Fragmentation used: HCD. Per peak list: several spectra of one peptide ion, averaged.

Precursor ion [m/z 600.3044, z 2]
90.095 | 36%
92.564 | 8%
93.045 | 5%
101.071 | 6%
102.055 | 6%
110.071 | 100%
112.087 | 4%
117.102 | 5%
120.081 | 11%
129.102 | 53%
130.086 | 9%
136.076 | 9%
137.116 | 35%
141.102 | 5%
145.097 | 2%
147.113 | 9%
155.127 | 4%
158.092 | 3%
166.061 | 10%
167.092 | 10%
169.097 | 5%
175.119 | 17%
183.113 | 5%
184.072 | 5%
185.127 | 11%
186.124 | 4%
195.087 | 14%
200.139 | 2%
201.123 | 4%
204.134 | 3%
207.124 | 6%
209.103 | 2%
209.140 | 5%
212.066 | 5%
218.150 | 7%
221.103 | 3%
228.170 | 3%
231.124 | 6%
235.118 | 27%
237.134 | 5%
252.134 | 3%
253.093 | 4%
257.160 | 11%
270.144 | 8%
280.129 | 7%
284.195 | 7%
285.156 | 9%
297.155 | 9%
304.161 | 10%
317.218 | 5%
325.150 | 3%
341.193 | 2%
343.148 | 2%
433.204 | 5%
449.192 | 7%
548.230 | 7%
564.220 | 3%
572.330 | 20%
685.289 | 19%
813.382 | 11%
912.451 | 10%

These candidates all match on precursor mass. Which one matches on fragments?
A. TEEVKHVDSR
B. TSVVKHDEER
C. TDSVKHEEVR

B
For the b and y ions, the match counts are 1 for A, 8 for B and 1 for C.

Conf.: 99%
Identified fragments:
| m/z | ion |
|---|---|
| 102.06 | imm. E |
| 110.07 | imm. H |
| 112.09 | imm. R-NH3 |
| 158.09 | y1-NH3 |
| 175.12 | y1 |
| 270.14 | b3-H2O |
| 304.16 | y2 |
| 343.15 | y5^2+ |
| 433.20 | y3 |
| 548.23 | y4 |
| 685.29 | y5 |
| 813.38 | y6 |
| 912.45 | y7 |